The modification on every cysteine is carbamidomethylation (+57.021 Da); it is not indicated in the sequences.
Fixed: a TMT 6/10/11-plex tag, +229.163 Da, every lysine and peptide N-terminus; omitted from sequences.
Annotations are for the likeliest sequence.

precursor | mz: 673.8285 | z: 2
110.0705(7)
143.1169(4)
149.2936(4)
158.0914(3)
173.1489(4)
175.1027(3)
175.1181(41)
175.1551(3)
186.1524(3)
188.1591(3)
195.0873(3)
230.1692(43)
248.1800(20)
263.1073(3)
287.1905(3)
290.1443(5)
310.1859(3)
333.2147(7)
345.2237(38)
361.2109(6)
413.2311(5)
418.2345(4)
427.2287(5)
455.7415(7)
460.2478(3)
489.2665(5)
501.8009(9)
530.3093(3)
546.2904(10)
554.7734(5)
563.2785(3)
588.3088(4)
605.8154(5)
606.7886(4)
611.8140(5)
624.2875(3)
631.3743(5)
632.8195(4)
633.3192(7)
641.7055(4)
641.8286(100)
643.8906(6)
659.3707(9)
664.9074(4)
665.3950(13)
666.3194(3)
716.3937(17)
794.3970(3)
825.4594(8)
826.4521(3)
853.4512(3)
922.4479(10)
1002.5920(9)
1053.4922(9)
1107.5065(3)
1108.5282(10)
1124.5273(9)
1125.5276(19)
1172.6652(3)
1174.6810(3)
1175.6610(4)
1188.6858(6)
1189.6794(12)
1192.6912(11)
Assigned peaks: 110.0705 is Imm-H; 158.0914 is y(1)-NH3; 175.1181 is y(1); 230.1692 is tag ion; 290.1443 is y(2); 333.2147 is a(1); 361.2109 is b(1); 418.2345 is b(2); 427.2287 is b(7)++; 455.7415 is b(8)++; 489.2665 is b(3); 546.2904 is b(4); 631.3743 is a(5); 641.8286 is precursor-CH4SO++; 659.3707 is b(5); 716.3937 is b(6); 825.4594 is a(7); 853.4512 is b(7); 922.4479 is y(10)-CH4SO; 1108.5282 is b(10)-CH4SO
Interpretation: MGAGLGHGM[Oxidation]DR
Confidence: 99%
Other candidates: nothing close
Monoisotopic mass: 1345.6434 Da; Precursor mass error: -0.7 ppm; Explained intensity: 53%; Bond coverage: 10 of 10; Neutral mass: 1345.642 Da

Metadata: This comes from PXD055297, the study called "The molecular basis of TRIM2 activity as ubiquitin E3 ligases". The study's record names Homo sapiens and Mus musculus. Enzyme used for proteolysis: trypsin. For these spectra the fragmentation method was HCD.